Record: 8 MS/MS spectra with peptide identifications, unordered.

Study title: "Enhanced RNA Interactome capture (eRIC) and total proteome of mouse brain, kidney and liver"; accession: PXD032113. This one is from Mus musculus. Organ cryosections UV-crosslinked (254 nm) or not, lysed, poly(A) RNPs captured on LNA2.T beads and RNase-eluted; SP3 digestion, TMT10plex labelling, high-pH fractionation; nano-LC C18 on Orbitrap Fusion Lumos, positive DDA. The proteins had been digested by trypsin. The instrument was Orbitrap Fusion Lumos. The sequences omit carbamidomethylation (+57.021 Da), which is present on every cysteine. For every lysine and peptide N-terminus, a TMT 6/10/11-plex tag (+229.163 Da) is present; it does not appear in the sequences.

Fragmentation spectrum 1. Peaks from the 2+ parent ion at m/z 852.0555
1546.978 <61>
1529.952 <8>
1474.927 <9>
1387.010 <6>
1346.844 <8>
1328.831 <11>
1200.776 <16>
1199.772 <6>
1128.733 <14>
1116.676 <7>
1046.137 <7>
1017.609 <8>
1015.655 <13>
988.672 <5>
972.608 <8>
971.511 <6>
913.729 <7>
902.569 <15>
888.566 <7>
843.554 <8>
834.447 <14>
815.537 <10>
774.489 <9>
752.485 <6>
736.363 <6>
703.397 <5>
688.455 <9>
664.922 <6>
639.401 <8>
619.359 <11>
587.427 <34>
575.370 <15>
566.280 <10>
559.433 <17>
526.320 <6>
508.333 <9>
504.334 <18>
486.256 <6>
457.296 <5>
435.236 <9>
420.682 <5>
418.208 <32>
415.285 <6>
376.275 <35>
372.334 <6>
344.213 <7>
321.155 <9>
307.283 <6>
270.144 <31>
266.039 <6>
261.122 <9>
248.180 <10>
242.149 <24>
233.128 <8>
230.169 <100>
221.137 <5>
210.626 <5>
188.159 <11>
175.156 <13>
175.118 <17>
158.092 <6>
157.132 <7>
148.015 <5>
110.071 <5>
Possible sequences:
* KVESLIAQK | 99%
Calculated monoisotopic mass: 1702.0961 Da
Bond coverage: 8 of 8
Order not fixed by the main ion series: none
Peaks accounted for:
1546.978 <61> = ?
1529.952 <8> = ?
1474.927 <9> = ?
1387.010 <6> = ?
1346.844 <8> = ?
1328.831 <11> = ?
1200.776 <16> = ?
1199.772 <6> = b7
1128.733 <14> = b6
1116.676 <7> = y8
1046.137 <7> = ?
1017.609 <8> = y7
1015.655 <13> = b5
988.672 <5> = ?
972.608 <8> = ?
971.511 <6> = ?
913.729 <7> = ?
902.569 <15> = b4
888.566 <7> = y6
843.554 <8> = ?
834.447 <14> = ?
815.537 <10> = b3
774.489 <9> = ?
752.485 <6> = ?
736.363 <6> = ?
703.397 <5> = ?
688.455 <9> = y4
664.922 <6> = ?
639.401 <8> = ?
619.359 <11> = ?
587.427 <34> = b1
575.370 <15> = y3
566.280 <10> = ?
559.433 <17> = a1
526.320 <6> = ?
508.333 <9> = b5²⁺
504.334 <18> = y2
486.256 <6> = ?
457.296 <5> = ?
435.236 <9> = ?
420.682 <5> = ?
418.208 <32> = ?
415.285 <6> = ?
376.275 <35> = y1
372.334 <6> = ?
344.213 <7> = ?
321.155 <9> = ?
307.283 <6> = ?
270.144 <31> = ?
266.039 <6> = ?
261.122 <9> = ?
248.180 <10> = ?
242.149 <24> = ?
233.128 <8> = ?
230.169 <100> = intact tag
221.137 <5> = ?
210.626 <5> = ?
188.159 <11> = ?
175.156 <13> = ?
175.118 <17> = ?
158.092 <6> = ?
157.132 <7> = ?
148.015 <5> = ?
110.071 <5> = ?

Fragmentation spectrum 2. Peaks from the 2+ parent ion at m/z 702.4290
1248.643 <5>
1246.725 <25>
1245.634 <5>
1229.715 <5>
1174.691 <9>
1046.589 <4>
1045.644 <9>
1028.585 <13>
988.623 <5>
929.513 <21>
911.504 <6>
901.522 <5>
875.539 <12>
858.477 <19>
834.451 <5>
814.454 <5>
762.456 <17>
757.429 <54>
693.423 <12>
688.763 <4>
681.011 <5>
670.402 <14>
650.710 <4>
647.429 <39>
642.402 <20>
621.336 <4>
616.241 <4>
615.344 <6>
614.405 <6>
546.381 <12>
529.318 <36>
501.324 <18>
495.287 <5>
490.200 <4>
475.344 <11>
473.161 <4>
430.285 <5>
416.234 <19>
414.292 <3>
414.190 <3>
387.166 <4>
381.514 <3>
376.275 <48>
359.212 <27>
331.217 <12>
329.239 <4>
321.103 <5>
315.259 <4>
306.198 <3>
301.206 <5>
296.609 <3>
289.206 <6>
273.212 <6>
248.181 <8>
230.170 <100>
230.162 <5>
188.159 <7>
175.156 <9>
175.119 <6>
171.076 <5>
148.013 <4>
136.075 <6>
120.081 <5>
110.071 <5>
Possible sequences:
* EGLIDTAVK | 99%
Calculated monoisotopic mass: 1402.8437 Da
Bond coverage: 8 of 8
Order not fixed by the main ion series: none
Peaks accounted for:
1248.643 <5> = ?
1246.725 <25> = ?
1245.634 <5> = ?
1229.715 <5> = ?
1174.691 <9> = ?
1046.589 <4> = ?
1045.644 <9> = y8
1028.585 <13> = b8
988.623 <5> = y7
929.513 <21> = b7
911.504 <6> = b7-H2O
901.522 <5> = a7
875.539 <12> = y6
858.477 <19> = b6
834.451 <5> = ?
814.454 <5> = ?
762.456 <17> = y5
757.429 <54> = b5
693.423 <12> = parent-H2O²⁺
688.763 <4> = ?
681.011 <5> = ?
670.402 <14> = ?
650.710 <4> = ?
647.429 <39> = y4
642.402 <20> = b4
621.336 <4> = ?
616.241 <4> = ?
615.344 <6> = ?
614.405 <6> = a4
546.381 <12> = y3
529.318 <36> = b3
501.324 <18> = a3
495.287 <5> = ?
490.200 <4> = ?
475.344 <11> = y2
473.161 <4> = ?
430.285 <5> = ?
416.234 <19> = b2
414.292 <3> = ?
414.190 <3> = ?
387.166 <4> = ?
381.514 <3> = ?
376.275 <48> = y1
359.212 <27> = b1
331.217 <12> = a1
329.239 <4> = ?
321.103 <5> = ?
315.259 <4> = ?
306.198 <3> = ?
301.206 <5> = ?
296.609 <3> = ?
289.206 <6> = ?
273.212 <6> = ?
248.181 <8> = ?
230.170 <100> = intact tag
230.162 <5> = ?
188.159 <7> = ?
175.156 <9> = ?
175.119 <6> = ?
171.076 <5> = ?
148.013 <4> = ?
136.075 <6> = ?
120.081 <5> = ?
110.071 <5> = ?

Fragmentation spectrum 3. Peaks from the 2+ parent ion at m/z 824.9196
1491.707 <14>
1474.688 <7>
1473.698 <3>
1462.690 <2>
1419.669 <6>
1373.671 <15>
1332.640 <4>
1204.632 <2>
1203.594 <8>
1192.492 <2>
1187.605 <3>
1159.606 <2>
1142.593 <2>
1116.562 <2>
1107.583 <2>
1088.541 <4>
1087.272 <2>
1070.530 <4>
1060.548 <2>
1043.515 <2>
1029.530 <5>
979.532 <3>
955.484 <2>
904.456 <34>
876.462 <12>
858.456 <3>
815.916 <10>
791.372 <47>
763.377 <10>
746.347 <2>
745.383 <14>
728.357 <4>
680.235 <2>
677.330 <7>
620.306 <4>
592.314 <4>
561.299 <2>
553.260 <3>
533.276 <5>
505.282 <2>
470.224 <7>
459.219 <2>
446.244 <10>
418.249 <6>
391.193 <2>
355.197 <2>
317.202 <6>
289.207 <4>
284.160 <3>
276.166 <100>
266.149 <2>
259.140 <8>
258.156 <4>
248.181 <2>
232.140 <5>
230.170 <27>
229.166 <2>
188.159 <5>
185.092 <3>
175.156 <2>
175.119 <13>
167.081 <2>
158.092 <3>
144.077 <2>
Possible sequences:
* SESSGNLPSVADTR | 99%
Calculated monoisotopic mass: 1647.8267 Da
Bond coverage: 12 of 13
Order not fixed by the main ion series: P8-S9
Peaks accounted for:
1491.707 <14> = ?
1474.688 <7> = ?
1473.698 <3> = ?
1462.690 <2> = ?
1419.669 <6> = ?
1373.671 <15> = b12
1332.640 <4> = y13
1204.632 <2> = ?
1203.594 <8> = y12
1192.492 <2> = ?
1187.605 <3> = b10
1159.606 <2> = a10
1142.593 <2> = ?
1116.562 <2> = y11
1107.583 <2> = ?
1088.541 <4> = b9
1087.272 <2> = ?
1070.530 <4> = b9-H2O
1060.548 <2> = a9
1043.515 <2> = ?
1029.530 <5> = y10
979.532 <3> = ?
955.484 <2> = y9-NH3
904.456 <34> = b7
876.462 <12> = a7
858.456 <3> = ?
815.916 <10> = parent-H2O²⁺
791.372 <47> = b6
763.377 <10> = a6
746.347 <2> = ?
745.383 <14> = y7
728.357 <4> = y7-NH3
680.235 <2> = ?
677.330 <7> = b5
620.306 <4> = b4
592.314 <4> = a4
561.299 <2> = y5
553.260 <3> = ?
533.276 <5> = b3
505.282 <2> = a3
470.224 <7> = int PSVAD
459.219 <2> = ?
446.244 <10> = b2
418.249 <6> = a2
391.193 <2> = y3
355.197 <2> = int PSVA
317.202 <6> = b1
289.207 <4> = a1
284.160 <3> = int PSV
276.166 <100> = y2
266.149 <2> = int PSV-H2O
259.140 <8> = y2-NH3
258.156 <4> = y2-H2O
248.181 <2> = ?
232.140 <5> = ?
230.170 <27> = intact tag
229.166 <2> = ?
188.159 <5> = ?
185.092 <3> = int PS
175.156 <2> = ?
175.119 <13> = y1
167.081 <2> = int PS-H2O
158.092 <3> = y1-NH3
144.077 <2> = ?

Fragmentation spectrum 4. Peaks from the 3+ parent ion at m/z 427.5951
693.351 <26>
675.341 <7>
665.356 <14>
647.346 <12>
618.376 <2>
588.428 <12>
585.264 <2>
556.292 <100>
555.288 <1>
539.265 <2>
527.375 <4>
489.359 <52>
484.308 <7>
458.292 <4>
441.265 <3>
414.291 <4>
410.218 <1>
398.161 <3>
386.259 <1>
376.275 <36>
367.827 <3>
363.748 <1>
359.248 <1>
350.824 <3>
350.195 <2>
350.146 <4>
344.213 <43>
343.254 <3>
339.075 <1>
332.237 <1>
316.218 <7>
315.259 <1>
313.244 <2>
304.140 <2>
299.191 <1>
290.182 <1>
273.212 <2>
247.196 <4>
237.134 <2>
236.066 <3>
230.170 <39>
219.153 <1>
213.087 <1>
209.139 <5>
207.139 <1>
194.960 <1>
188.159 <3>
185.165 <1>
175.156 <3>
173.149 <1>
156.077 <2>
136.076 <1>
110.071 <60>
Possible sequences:
* NPDHVLK | 98%
Calculated monoisotopic mass: 1279.7654 Da
Bond coverage: 6 of 6
Order not fixed by the main ion series: none
Peaks accounted for:
693.351 <26> = b4
675.341 <7> = b4-H2O
665.356 <14> = a4
647.346 <12> = ?
618.376 <2> = ?
588.428 <12> = y3
585.264 <2> = ?
556.292 <100> = b3
555.288 <1> = ?
539.265 <2> = b3-NH3
527.375 <4> = ?
489.359 <52> = y2
484.308 <7> = ?
458.292 <4> = ?
441.265 <3> = b2
414.291 <4> = ?
410.218 <1> = ?
398.161 <3> = ?
386.259 <1> = ?
376.275 <36> = y1
367.827 <3> = ?
363.748 <1> = ?
359.248 <1> = y1-NH3
350.824 <3> = ?
350.195 <2> = ?
350.146 <4> = int PDH
344.213 <43> = b1
343.254 <3> = ?
339.075 <1> = ?
332.237 <1> = ?
316.218 <7> = a1
315.259 <1> = ?
313.244 <2> = ?
304.140 <2> = ?
299.191 <1> = ?
290.182 <1> = ?
273.212 <2> = ?
247.196 <4> = ?
237.134 <2> = int HV
236.066 <3> = ?
230.170 <39> = intact tag
219.153 <1> = ?
213.087 <1> = int PD
209.139 <5> = int HV-CO
207.139 <1> = ?
194.960 <1> = ?
188.159 <3> = ?
185.165 <1> = ?
175.156 <3> = ?
173.149 <1> = ?
156.077 <2> = ?
136.076 <1> = ?
110.071 <60> = imm. H

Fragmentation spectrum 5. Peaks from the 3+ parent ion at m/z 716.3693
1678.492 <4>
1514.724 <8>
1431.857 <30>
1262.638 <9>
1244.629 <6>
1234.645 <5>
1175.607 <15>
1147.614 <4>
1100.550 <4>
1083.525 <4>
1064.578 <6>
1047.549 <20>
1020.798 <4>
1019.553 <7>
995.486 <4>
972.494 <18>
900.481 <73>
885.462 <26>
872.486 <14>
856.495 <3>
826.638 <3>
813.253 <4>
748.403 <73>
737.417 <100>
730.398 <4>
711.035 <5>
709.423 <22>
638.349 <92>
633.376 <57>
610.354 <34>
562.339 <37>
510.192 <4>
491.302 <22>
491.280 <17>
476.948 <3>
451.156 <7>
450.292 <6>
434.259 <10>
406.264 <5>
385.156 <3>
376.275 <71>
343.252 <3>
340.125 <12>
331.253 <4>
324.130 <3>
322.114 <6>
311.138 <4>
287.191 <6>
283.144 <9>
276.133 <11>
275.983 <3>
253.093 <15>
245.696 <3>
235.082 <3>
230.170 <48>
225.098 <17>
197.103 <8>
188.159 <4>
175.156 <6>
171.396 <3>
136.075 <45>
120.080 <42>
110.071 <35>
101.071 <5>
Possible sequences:
* GFGFVYFQSHDAADK | 99%
Calculated monoisotopic mass: 2146.0889 Da
Bond coverage: 14 of 14
Order not fixed by the main ion series: none
Peaks accounted for:
1678.492 <4> = ?
1514.724 <8> = b11
1431.857 <30> = ?
1262.638 <9> = b9
1244.629 <6> = b9-H2O
1234.645 <5> = a9
1175.607 <15> = b8
1147.614 <4> = a8
1100.550 <4> = y8
1083.525 <4> = y8-NH3
1064.578 <6> = ?
1047.549 <20> = b7
1020.798 <4> = ?
1019.553 <7> = a7
995.486 <4> = ?
972.494 <18> = y7
900.481 <73> = b6
885.462 <26> = y6
872.486 <14> = a6
856.495 <3> = ?
826.638 <3> = ?
813.253 <4> = ?
748.403 <73> = y5
737.417 <100> = b5
730.398 <4> = y5-H2O
711.035 <5> = ?
709.423 <22> = a5
638.349 <92> = b4
633.376 <57> = y4
610.354 <34> = a4
562.339 <37> = y3
510.192 <4> = ?
491.302 <22> = y2
491.280 <17> = b3
476.948 <3> = ?
451.156 <7> = ?
450.292 <6> = ?
434.259 <10> = b2
406.264 <5> = a2
385.156 <3> = ?
376.275 <71> = y1
343.252 <3> = ?
340.125 <12> = int SHD
331.253 <4> = ?
324.130 <3> = int HDA
322.114 <6> = int SHD-H2O
311.138 <4> = int YF
287.191 <6> = b1
283.144 <9> = int YF-CO
276.133 <11> = int FQ
275.983 <3> = ?
253.093 <15> = int HD
245.696 <3> = ?
235.082 <3> = ?
230.170 <48> = intact tag
225.098 <17> = int SH
197.103 <8> = int SH-CO
188.159 <4> = ?
175.156 <6> = ?
171.396 <3> = ?
136.075 <45> = imm. Y
120.080 <42> = imm. F
110.071 <35> = imm. H
101.071 <5> = imm. Q

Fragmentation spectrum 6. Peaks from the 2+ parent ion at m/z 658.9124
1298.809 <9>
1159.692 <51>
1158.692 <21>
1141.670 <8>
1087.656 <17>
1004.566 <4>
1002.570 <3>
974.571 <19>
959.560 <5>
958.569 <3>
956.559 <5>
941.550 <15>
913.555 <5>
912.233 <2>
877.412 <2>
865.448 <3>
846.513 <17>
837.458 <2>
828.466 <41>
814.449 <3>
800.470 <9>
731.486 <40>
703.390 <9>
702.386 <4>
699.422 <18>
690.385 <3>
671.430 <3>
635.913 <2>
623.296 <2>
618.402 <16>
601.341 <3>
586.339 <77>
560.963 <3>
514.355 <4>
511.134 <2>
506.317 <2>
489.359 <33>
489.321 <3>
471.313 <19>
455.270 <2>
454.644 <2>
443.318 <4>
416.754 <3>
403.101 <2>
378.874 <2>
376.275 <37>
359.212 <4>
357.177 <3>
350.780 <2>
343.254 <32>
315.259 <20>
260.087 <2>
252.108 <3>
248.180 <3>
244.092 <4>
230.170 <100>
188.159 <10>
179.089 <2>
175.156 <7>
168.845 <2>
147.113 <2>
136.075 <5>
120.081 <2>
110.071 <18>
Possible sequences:
* LQDLELK | 99%
Calculated monoisotopic mass: 1315.8117 Da
Bond coverage: 6 of 6
Order not fixed by the main ion series: none
Peaks accounted for:
1298.809 <9> = ?
1159.692 <51> = ?
1158.692 <21> = ?
1141.670 <8> = ?
1087.656 <17> = ?
1004.566 <4> = ?
1002.570 <3> = ?
974.571 <19> = y6
959.560 <5> = ?
958.569 <3> = ?
956.559 <5> = y6-H2O
941.550 <15> = b6
913.555 <5> = a6
912.233 <2> = ?
877.412 <2> = ?
865.448 <3> = ?
846.513 <17> = y5
837.458 <2> = ?
828.466 <41> = b5
814.449 <3> = ?
800.470 <9> = a5
731.486 <40> = y4
703.390 <9> = ?
702.386 <4> = ?
699.422 <18> = b4
690.385 <3> = ?
671.430 <3> = a4
635.913 <2> = ?
623.296 <2> = ?
618.402 <16> = y3
601.341 <3> = ?
586.339 <77> = b3
560.963 <3> = ?
514.355 <4> = ?
511.134 <2> = ?
506.317 <2> = ?
489.359 <33> = y2
489.321 <3> = ?
471.313 <19> = b2
455.270 <2> = ?
454.644 <2> = ?
443.318 <4> = a2
416.754 <3> = ?
403.101 <2> = ?
378.874 <2> = ?
376.275 <37> = y1
359.212 <4> = ?
357.177 <3> = int QDL
350.780 <2> = ?
343.254 <32> = b1
315.259 <20> = a1
260.087 <2> = ?
252.108 <3> = ?
248.180 <3> = ?
244.092 <4> = int QD
230.170 <100> = intact tag
188.159 <10> = ?
179.089 <2> = ?
175.156 <7> = ?
168.845 <2> = ?
147.113 <2> = ?
136.075 <5> = ?
120.081 <2> = ?
110.071 <18> = ?

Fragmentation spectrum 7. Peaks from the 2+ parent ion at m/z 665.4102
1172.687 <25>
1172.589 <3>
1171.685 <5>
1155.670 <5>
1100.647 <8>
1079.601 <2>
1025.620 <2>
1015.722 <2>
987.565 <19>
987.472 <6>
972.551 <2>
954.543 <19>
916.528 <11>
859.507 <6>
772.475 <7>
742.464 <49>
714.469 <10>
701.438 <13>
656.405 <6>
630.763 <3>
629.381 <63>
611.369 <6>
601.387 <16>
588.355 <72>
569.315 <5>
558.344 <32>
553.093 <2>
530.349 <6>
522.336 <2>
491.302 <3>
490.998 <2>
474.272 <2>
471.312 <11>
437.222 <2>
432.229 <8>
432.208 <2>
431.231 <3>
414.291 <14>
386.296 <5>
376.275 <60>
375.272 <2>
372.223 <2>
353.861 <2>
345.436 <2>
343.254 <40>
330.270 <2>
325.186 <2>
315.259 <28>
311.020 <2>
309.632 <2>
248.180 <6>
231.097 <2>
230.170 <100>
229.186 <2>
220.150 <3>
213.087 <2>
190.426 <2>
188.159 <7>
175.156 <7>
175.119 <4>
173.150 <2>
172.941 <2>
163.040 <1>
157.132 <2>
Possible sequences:
* LAGSALPDK | 99%
Calculated monoisotopic mass: 1328.8069 Da
Bond coverage: 8 of 8
Order not fixed by the main ion series: none
Peaks accounted for:
1172.687 <25> = ?
1172.589 <3> = ?
1171.685 <5> = ?
1155.670 <5> = ?
1100.647 <8> = ?
1079.601 <2> = ?
1025.620 <2> = ?
1015.722 <2> = ?
987.565 <19> = y8
987.472 <6> = ?
972.551 <2> = ?
954.543 <19> = b8
916.528 <11> = y7
859.507 <6> = y6
772.475 <7> = y5
742.464 <49> = b6
714.469 <10> = a6
701.438 <13> = y4
656.405 <6> = parent-H2O²⁺
630.763 <3> = ?
629.381 <63> = b5
611.369 <6> = b5-H2O
601.387 <16> = a5
588.355 <72> = y3
569.315 <5> = ?
558.344 <32> = b4
553.093 <2> = ?
530.349 <6> = a4
522.336 <2> = ?
491.302 <3> = y2
490.998 <2> = ?
474.272 <2> = y2-NH3
471.312 <11> = b3
437.222 <2> = ?
432.229 <8> = ?
432.208 <2> = ?
431.231 <3> = ?
414.291 <14> = b2
386.296 <5> = a2
376.275 <60> = y1
375.272 <2> = ?
372.223 <2> = ?
353.861 <2> = ?
345.436 <2> = ?
343.254 <40> = b1
330.270 <2> = ?
325.186 <2> = ?
315.259 <28> = a1
311.020 <2> = ?
309.632 <2> = ?
248.180 <6> = ?
231.097 <2> = ?
230.170 <100> = intact tag
229.186 <2> = ?
220.150 <3> = ?
213.087 <2> = int PD
190.426 <2> = ?
188.159 <7> = ?
175.156 <7> = ?
175.119 <4> = ?
173.150 <2> = ?
172.941 <2> = ?
163.040 <1> = ?
157.132 <2> = ?

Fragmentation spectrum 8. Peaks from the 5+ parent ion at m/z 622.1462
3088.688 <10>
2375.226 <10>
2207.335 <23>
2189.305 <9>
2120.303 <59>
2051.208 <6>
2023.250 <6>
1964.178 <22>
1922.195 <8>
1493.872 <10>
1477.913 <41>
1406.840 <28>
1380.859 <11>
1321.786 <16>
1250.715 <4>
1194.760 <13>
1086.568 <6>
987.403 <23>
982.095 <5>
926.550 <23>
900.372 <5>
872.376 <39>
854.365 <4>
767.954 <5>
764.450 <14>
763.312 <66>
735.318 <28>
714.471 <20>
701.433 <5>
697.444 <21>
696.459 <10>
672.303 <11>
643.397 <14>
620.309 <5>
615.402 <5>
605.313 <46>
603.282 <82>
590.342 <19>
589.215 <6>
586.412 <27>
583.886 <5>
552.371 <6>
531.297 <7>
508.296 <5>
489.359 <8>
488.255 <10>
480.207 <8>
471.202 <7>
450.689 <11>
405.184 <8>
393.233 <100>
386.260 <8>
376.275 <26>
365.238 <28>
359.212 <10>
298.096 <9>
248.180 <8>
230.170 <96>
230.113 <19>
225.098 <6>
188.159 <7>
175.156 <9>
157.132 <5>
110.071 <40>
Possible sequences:
* EEDCHSPTSKPPKPDQPLK | 99%
Calculated monoisotopic mass: 3105.6940 Da
Bond coverage: 15 of 18
Order not fixed by the main ion series: S9-K10, P12-K13, P14-D15
Peaks accounted for:
3088.688 <10> = ?
2375.226 <10> = b15-H2O
2207.335 <23> = y14
2189.305 <9> = y14-H2O
2120.303 <59> = y13
2051.208 <6> = ?
2023.250 <6> = y12
1964.178 <22> = ?
1922.195 <8> = y11
1493.872 <10> = ?
1477.913 <41> = y9
1406.840 <28> = ?
1380.859 <11> = y8
1321.786 <16> = ?
1250.715 <4> = ?
1194.760 <13> = ?
1086.568 <6> = ?
987.403 <23> = b6
982.095 <5> = ?
926.550 <23> = y6
900.372 <5> = b5
872.376 <39> = a5
854.365 <4> = ?
767.954 <5> = ?
764.450 <14> = int PPKPD
763.312 <66> = b4
735.318 <28> = a4
714.471 <20> = y4
701.433 <5> = ?
697.444 <21> = y4-NH3
696.459 <10> = y4-H2O
672.303 <11> = ?
643.397 <14> = int PTSK
620.309 <5> = ?
615.402 <5> = ?
605.313 <46> = ?
603.282 <82> = b3
590.342 <19> = ?
589.215 <6> = ?
586.412 <27> = y3
583.886 <5> = ?
552.371 <6> = int KPP
531.297 <7> = ?
508.296 <5> = ?
489.359 <8> = y2
488.255 <10> = b2
480.207 <8> = ?
471.202 <7> = ?
450.689 <11> = b5²⁺
405.184 <8> = ?
393.233 <100> = ?
386.260 <8> = ?
376.275 <26> = y1
365.238 <28> = ?
359.212 <10> = b1
298.096 <9> = int CH
248.180 <8> = ?
230.170 <96> = intact tag
230.113 <19> = ?
225.098 <6> = int HS
188.159 <7> = ?
175.156 <9> = ?
157.132 <5> = ?
110.071 <40> = imm. H